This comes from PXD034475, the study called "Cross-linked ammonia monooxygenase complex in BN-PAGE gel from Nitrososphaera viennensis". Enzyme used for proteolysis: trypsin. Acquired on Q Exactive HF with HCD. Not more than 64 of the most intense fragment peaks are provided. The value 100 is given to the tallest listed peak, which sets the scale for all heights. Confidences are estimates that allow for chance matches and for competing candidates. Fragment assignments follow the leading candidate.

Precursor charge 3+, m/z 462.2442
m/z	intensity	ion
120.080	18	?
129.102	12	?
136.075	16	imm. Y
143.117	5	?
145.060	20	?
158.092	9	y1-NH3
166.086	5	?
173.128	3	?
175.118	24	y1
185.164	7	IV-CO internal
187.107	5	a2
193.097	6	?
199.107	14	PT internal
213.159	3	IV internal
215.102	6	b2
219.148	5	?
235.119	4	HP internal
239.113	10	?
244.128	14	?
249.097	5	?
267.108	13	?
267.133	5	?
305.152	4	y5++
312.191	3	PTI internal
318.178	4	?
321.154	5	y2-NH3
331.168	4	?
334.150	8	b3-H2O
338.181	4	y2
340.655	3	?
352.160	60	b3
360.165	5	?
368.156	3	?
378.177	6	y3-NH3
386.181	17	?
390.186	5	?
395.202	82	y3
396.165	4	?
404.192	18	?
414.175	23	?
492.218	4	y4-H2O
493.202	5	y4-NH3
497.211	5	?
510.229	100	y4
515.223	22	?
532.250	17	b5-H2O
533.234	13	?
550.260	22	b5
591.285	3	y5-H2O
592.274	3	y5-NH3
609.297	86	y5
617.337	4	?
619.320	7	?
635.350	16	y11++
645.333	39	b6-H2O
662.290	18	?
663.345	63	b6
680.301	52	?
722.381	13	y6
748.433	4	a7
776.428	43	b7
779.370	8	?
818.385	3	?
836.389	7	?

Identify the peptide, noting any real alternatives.
DVHPTIIVDGYR, 99%

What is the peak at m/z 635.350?
m/z 635.350 is due to y11++, that is, the last 11 residues (VHPTIIVDGYR), charge 2+.